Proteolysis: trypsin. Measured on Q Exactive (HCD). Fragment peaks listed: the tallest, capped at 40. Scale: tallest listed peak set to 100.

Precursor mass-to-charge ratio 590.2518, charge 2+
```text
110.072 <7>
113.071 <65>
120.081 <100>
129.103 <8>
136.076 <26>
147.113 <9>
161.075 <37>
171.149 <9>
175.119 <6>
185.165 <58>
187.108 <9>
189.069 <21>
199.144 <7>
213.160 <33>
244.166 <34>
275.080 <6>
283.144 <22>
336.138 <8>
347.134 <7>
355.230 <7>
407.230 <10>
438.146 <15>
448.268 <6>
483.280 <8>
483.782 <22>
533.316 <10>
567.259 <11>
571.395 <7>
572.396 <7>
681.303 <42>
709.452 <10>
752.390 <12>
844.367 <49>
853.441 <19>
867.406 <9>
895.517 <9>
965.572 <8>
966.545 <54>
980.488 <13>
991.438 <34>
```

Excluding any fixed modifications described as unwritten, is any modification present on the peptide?
Yes, the peptide is modified: carbamidomethylation on C6.

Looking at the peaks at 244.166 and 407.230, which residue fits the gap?
Difference 163.064, in line with tyrosine (Y) (residue mass 163.063).

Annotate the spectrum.
147.113 (y1+ +K) | 244.166 (y2+ +P) | 407.230 (y3+ +Y) | 567.259 (y4+ +C[Carbamidomethyl]) | 681.303 (y5+ +N) | 844.367 (y6+ +Y) | 991.438 (y7+ +F) | 189.069 (b2+ +GM) | 336.138 (b3+ +F) | 129.103 (y1-H2O+) | 161.075 (a2+) | 275.080 (NC[Carbamidomethyl] internal) | 438.146 (YNC[Carbamidomethyl] internal) | 120.081 (imm(F)) | 136.076 (imm(Y))

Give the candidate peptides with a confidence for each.
#1 GMFYNC[Carbamidomethyl]YPK	confident, 99%

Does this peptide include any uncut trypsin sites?
No missed cleavages.

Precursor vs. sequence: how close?
Using the theoretical m/z of 590.2517, one obtains an error of +0.1 ppm.

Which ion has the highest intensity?
Peak m/z 120.081 -> imm(F): the immonium ion of phenylalanine.